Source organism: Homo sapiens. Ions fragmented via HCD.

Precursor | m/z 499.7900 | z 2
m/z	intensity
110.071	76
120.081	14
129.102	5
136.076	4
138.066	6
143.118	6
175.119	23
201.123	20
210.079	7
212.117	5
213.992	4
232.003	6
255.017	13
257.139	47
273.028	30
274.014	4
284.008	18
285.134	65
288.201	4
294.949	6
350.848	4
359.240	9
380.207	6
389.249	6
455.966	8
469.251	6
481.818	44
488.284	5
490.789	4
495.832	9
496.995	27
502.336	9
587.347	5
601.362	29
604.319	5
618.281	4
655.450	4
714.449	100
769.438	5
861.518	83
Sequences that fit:
1. HFLLEALR (prob. 0.99)
Theoretical neutral mass: 997.5709 Da
Bonds covered: 7 of 7
From protein: Cytochrome P450 2E1 (CYP2E1, P05181)
Position in protein: 152-159
Protein's organism: Homo sapiens
Observed mass: 997.565 Da
Order not shown by the fragments: none
Annotation:
y1	175.119
y2	288.201
y3	359.240
y4	488.284
y5	601.362
y6	714.449
y7	861.518
b2	285.134
b3-H2O	380.207
a2	257.139
precursor-H2O 2+	490.789
immonium H	110.071
immonium F	120.081